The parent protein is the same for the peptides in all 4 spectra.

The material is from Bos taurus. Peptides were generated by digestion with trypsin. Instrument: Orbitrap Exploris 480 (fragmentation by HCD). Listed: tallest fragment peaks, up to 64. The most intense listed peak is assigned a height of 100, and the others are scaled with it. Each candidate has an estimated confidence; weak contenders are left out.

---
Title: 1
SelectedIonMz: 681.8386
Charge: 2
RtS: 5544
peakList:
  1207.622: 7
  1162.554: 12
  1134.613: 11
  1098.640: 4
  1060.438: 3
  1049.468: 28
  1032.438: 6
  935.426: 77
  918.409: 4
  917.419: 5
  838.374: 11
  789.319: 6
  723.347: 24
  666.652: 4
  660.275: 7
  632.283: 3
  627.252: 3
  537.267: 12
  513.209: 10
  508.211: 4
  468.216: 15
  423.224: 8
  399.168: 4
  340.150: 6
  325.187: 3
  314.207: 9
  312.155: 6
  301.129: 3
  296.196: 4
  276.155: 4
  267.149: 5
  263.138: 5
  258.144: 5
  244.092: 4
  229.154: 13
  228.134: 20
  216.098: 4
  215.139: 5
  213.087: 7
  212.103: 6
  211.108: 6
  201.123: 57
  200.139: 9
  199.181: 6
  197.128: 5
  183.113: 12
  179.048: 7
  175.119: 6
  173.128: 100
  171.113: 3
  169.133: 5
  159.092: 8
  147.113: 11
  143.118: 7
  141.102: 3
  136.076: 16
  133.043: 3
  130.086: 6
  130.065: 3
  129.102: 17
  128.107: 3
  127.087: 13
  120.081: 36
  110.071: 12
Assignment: SIINPDWNFEK
Confidence: 0.99
Identified fragments: 147.113 [y(1)]; 276.155 [y(2)]; 423.224 [y(3)]; 537.267 [y(4)]; 723.347 [y(5)]; 838.374 [y(6)]; 935.426 [y(7)]; 468.216 [y(7)(2+)]; 1049.468 [y(8)]; 1162.554 [y(9)]; 201.123 [b(2)]; 314.207 [b(3)]; 129.102 [y(1)-H2O]; 130.086 [y(1)-NH3]; 258.144 [y(2)-H2O]; 917.419 [y(7)-H2O]; 1032.438 [y(8)-NH3]; 183.113 [b(2)-H2O]; 296.196 [b(3)-H2O]; 173.128 [a(2)]; 200.139 [internal IN-CO]; 212.103 [internal NP]; 213.087 [internal PD]; 228.134 [internal IN]; 301.129 [internal WN]; 325.187 [internal INP]; 399.168 [internal PDW]; 513.209 [internal NPDW]; 660.275 [internal PDWNF]; 789.319 [internal PDWNFE]; 120.081 [imm F]; 159.092 [imm W]

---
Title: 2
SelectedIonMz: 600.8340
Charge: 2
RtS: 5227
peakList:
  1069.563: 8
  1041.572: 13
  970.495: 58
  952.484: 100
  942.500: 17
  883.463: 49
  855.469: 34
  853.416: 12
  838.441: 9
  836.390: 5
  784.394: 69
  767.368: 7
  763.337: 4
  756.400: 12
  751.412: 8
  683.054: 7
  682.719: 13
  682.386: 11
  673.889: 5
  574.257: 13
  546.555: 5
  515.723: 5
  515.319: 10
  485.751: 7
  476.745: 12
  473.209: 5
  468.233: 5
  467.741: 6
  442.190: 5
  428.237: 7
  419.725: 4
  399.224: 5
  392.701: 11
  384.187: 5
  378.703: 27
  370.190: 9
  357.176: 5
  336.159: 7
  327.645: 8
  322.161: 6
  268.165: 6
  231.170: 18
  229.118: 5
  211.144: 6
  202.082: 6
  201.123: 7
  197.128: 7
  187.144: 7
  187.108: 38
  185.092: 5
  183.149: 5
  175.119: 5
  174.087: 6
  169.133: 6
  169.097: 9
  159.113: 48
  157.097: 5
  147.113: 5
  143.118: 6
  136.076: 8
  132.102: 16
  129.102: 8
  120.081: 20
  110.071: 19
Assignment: NSDRTPLVSVL
Confidence: 0.99
Identified fragments: 132.102 [y(1)]; 231.170 [y(2)]; 202.082 [b(2)]; 473.209 [b(4)]; 574.257 [b(5)]; 336.159 [b(6)(2+)]; 784.394 [b(7)]; 392.701 [b(7)(2+)]; 883.463 [b(8)]; 970.495 [b(9)]; 485.751 [b(9)(2+)]; 1069.563 [b(10)]; 327.645 [b(6)-NH3(2+)]; 767.368 [b(7)-NH3]; 384.187 [b(7)-NH3(2+)]; 952.484 [b(9)-H2O]; 476.745 [b(9)-H2O(2+)]; 174.087 [a(2)]; 756.400 [a(7)]; 855.469 [a(8)]; 942.500 [a(9)]; 1041.572 [a(10)]; 159.113 [internal VS-CO]; 169.097 [internal VS-H2O]; 183.149 [internal PL-CO]; 187.108 [internal VS]; 211.144 [internal PL]

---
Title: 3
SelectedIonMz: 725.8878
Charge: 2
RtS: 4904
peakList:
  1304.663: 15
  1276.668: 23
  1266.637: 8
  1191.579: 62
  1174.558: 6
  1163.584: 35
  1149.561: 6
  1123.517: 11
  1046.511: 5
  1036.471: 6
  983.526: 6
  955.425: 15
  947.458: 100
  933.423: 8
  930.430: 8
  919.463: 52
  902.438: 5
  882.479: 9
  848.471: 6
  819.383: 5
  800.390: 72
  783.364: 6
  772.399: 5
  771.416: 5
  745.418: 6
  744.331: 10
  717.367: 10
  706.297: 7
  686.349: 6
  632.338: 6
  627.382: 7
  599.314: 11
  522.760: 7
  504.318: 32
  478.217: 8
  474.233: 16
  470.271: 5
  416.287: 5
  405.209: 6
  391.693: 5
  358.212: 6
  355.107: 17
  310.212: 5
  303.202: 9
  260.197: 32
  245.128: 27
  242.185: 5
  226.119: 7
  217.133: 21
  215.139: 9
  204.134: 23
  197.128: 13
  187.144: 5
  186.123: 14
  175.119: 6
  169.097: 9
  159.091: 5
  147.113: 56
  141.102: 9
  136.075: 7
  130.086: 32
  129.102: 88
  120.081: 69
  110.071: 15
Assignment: RIAEESNFPFIK
Confidence: 0.99
Identified fragments: 147.113 [y(1)]; 260.197 [y(2)]; 504.318 [y(4)]; 470.271 [b(4)]; 599.314 [b(5)]; 686.349 [b(6)]; 800.390 [b(7)]; 947.458 [b(8)]; 474.233 [b(8)(2+)]; 522.760 [b(9)(2+)]; 1191.579 [b(10)]; 1304.663 [b(11)]; 129.102 [y(1)-H2O]; 130.086 [y(1)-NH3]; 242.185 [y(2)-H2O]; 1276.668 [y(11)-H2O]; 783.364 [b(7)-NH3]; 391.693 [b(7)-H2O(2+)]; 930.430 [b(8)-NH3]; 1174.558 [b(10)-NH3]; 772.399 [a(7)]; 919.463 [a(8)]; 1163.584 [a(10)]; 217.133 [internal FP-CO]; 245.128 [internal FP]; 358.212 [internal PFI]; 120.081 [imm F]

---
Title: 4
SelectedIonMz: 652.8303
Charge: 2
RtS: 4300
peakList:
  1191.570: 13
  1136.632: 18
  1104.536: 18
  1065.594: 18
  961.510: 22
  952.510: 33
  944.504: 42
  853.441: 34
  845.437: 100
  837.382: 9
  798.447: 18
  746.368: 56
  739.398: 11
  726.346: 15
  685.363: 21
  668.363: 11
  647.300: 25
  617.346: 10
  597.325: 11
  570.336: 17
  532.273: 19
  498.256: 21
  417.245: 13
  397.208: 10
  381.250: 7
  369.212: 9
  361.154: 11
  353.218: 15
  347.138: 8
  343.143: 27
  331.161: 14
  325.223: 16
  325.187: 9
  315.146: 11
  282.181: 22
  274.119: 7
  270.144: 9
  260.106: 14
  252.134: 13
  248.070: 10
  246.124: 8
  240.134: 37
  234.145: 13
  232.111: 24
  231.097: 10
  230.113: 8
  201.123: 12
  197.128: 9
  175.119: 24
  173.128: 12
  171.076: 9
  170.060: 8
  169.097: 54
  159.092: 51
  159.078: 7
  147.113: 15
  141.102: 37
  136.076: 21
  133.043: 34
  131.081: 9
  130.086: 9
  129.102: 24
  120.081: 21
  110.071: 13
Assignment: LSC(cam)VVVDDIER
Confidence: 0.99
Identified fragments: 175.119 [y(1)]; 417.245 [y(3)]; 532.273 [y(4)]; 647.300 [y(5)]; 746.368 [y(6)]; 845.437 [y(7)]; 944.504 [y(8)]; 1104.536 [y(9)]; 1191.570 [y(10)]; 201.123 [b(2)]; 361.154 [b(3)]; 315.146 [y(5)-H2O(2+)]; 343.143 [b(3)-H2O]; 173.128 [a(2)]; 347.138 [internal SC(cam)V]; 133.043 [imm C(cam)]

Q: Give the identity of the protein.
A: Vesicle-fusing ATPase (NSF, A0A3Q1LSE5).

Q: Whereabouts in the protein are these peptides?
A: SIINPDWNFEK (207-217), NSDRTPLVSVL (530-540), RIAEESNFPFIK (555-566), LSCVVVDDIER (597-607).

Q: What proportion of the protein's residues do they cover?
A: Residues covered: 45; residues in the protein: 771; coverage: 6%.